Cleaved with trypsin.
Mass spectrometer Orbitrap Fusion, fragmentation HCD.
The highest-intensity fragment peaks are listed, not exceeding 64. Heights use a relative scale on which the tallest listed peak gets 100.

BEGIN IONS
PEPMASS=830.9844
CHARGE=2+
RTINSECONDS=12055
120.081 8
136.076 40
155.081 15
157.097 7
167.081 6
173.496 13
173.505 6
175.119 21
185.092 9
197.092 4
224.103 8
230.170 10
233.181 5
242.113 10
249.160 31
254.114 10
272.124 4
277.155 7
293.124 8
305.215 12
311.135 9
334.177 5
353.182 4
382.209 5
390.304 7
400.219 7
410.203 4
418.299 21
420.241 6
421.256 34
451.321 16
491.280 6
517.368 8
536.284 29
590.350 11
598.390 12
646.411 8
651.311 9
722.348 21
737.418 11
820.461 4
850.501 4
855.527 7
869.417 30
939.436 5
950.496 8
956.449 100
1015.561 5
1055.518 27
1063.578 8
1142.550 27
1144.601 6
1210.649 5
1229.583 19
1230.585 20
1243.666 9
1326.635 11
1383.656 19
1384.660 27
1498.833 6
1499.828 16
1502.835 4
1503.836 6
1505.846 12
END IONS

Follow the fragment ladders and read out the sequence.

For precursor m/z 830.9844 and charge 2+: neutral mass 1659.954 Da.

Series: y; read from: C-terminus; start: water plus a proton (19.018):
y1 451.321: +432.303 = K(+304.21)
y2 598.390: +147.069 = F
y? 855.527: +257.137 = possibly R + T
y? 1015.561: +160.034 = C(+57.02)
y? 1144.601: +129.040 = E
y? 1243.666: +99.065 = V
Intact peptide (MH+) less the final y ion: 417.30 = L/I with the terminal +304.21

b ions read from the N-terminal end; the starting point is a proton (1.007):
b1 418.299: +417.292 = L/I with the terminal +304.21
b2 517.368: +99.069 = V
b3 646.411: +129.043 = E
b? 950.496: +304.085 = a gap (residues unknown)
b? 1063.578: +113.082 = L/I
b? 1210.649: +147.071 = F
Taking water and the last b ion from MH+ leaves 432.30 = K(+304.21)

b 950.496 plus y 855.527 differs from the neutral mass plus two protons by 144.05 = possibly G + S

So far the sequence reads (tmtpro)-LVEC(cam)(144.05 Da)LFK(tmtpro), with masses in place of the unread parts. Each L may be isoleucine.

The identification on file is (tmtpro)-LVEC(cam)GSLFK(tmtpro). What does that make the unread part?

144.05: GS, 144.053 by calculation
Calculated mass 1659.952 Da; observed 1659.954 Da.

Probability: 0.99
Peaks accounted for: 120.08 is immonium F, 305.22 is tag ion, 390.30 is a1, 418.30 is b1, 451.32 is y1, 517.37 is b2, 598.39 is y2, 646.41 is b3, 855.53 is y5, 950.50 is b6, 1015.56 is y6, 1063.58 is b7, 1144.60 is y7, 1210.65 is b8, 1243.67 is y8